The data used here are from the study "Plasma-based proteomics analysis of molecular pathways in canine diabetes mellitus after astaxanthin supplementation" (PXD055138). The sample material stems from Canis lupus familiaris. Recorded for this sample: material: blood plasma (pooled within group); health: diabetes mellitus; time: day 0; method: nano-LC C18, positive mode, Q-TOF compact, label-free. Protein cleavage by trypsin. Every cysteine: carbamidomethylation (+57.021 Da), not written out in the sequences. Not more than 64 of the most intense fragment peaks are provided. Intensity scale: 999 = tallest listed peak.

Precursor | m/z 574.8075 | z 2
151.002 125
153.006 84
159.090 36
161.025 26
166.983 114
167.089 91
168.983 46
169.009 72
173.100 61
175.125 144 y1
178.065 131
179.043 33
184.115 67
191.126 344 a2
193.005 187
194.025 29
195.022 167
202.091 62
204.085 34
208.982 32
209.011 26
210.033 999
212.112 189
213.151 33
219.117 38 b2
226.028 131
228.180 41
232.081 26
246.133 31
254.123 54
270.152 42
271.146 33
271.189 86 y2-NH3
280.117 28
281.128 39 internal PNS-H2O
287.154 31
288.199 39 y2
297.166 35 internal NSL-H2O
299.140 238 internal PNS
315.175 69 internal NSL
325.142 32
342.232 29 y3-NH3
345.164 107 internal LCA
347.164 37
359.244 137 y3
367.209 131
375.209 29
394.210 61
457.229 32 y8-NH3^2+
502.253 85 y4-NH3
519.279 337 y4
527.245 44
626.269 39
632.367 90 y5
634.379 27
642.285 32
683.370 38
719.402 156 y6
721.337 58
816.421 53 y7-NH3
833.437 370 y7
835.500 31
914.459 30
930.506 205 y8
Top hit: AFPNSLCALR (very strong)
Molecular formula: C50H81N15O14S | Theoretical neutral mass: 1147.5808 Da | Error: +17.1 ppm | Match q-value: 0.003 | Order not shown by the fragments: A1-F2